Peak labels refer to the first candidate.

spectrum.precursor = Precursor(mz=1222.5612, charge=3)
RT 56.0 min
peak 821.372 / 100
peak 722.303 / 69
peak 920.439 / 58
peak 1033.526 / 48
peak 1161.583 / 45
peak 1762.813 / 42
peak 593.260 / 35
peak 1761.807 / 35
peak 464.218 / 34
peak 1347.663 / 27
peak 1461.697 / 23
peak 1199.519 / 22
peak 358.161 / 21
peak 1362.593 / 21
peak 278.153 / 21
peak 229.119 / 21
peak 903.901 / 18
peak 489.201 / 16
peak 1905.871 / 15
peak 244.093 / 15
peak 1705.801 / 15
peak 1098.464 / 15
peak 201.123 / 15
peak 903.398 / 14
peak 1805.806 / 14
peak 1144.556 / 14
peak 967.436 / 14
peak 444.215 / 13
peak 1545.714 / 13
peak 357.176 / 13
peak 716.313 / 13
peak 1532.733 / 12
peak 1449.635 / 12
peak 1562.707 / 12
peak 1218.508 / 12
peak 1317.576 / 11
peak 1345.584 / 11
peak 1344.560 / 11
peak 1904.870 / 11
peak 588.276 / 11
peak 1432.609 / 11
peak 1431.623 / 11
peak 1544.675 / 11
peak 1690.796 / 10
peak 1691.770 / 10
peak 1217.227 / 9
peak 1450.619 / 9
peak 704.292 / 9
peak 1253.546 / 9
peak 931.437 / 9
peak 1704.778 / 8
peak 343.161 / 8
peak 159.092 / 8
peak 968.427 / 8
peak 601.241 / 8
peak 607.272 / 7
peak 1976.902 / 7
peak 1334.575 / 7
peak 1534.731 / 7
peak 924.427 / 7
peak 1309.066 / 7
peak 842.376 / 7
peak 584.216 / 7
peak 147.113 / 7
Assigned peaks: 147.113 = y1 | 278.153 = y2 | 464.218 = y4 | 593.260 = y5 | 722.303 = y6 | 821.372 = y7 | 920.439 = y8 | 1033.526 = y9 | 1161.583 = y10 | 1347.663 = y11 | 1461.697 = y12 | 1532.733 = y13 | 1704.778 = y15 | 1761.807 = y16 | 229.119 = b2 | 358.161 = b3 | 489.201 = b4 | 588.276 = b5 | 967.436 = b8 | 1098.464 = b9 | 1199.519 = b10 | 1362.593 = b11 | 1562.707 = b13 | 903.398 = b15^2+ | 1904.870 = b16 | 704.292 = y6-18 | 1144.556 = y10-17 | 1344.560 = b11-18 | 716.313 = b12-18^2+ | 1544.675 = b13-18 | 201.123 = a2 | 244.093 = int QD | 343.161 = int QDV | 357.176 = int LQD | 159.092 = imm. W | 903.901 = b15^2+ isotope | 1762.813 = y16 isotope | 1905.871 = b16 isotope
ID: VEEMVQNHMTYSLQDVGGDANWQLVVEEGEMK
Match confidence: very strong
Modified residues: none; Precursor error: +3.6 ppm; Intensity explained: 78%; Cleavages seen: 24 of 31; Source protein: Ceramide transfer protein (CERT1, Q9Y5P4); Residues: 397-428; Order not shown by the fragments: V1-E2, Q6-H8, S12-L13, Q14-D15, G18-D19, G29-E30

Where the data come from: Taxon: Homo sapiens. Method used for fragmentation: HCD.